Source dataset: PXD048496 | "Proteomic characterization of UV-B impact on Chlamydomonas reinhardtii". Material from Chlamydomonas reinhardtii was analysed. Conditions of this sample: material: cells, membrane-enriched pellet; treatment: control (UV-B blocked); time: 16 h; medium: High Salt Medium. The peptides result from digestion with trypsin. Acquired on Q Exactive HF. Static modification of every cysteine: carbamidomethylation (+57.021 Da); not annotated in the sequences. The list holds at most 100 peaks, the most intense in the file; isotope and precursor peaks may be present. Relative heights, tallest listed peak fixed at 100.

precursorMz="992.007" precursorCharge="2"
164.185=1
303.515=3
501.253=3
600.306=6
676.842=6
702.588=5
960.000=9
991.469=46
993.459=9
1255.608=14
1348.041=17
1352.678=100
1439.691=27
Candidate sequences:
  ESLTLSPGPGPTVVDTEAGR (0.60)
  anything else (0.40)
Precursor neutral mass: 1981.999 Da
Identified fragments: y14++ 676.84; y13+ 1255.61; y14+ 1352.68; y15+ 1439.69